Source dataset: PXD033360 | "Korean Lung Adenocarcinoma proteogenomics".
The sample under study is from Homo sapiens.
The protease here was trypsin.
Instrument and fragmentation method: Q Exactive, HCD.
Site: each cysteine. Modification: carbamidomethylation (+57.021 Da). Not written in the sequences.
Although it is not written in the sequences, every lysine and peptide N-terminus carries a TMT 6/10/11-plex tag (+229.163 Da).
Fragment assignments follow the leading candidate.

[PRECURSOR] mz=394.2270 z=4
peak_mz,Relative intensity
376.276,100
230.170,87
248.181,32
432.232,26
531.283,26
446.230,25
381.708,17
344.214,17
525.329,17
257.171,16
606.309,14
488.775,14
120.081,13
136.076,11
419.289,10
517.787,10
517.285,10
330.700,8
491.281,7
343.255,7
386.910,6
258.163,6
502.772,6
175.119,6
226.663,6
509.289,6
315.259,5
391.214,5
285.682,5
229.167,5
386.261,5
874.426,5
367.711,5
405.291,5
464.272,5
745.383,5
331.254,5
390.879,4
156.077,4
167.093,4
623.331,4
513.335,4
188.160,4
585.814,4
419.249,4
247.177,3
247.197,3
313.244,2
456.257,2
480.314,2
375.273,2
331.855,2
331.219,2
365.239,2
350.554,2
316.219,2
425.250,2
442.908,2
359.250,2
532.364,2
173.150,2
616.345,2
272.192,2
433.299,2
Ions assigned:
immonium F: 120.081
tag ion: 230.170
y2(2+): 257.171
y3(2+): 285.682
a1: 316.219
b1: 344.214
y1-NH3: 359.250
y1: 376.276
b4(2+): 381.708
b5(2+): 446.230
int(REIG): 456.257
b2: 491.281
b6(2+): 502.772
y2: 513.335
b7(2+): 531.283
b3: 606.309
b4-NH3: 745.383
b5-NH3: 874.426
Match: NFDREIGHK
P(correct): 0.99
Monoisotopic mass: 1572.8778 Da | Precursor error: +0.7 ppm | Share of listed intensity explained: 56% | Backbone bonds with an ion: 8 of 8 | Protein match: Transmembrane protein 43 (TMEM43, Q9BTV4) | Protein's organism: Homo sapiens | Stretches of unproven order: none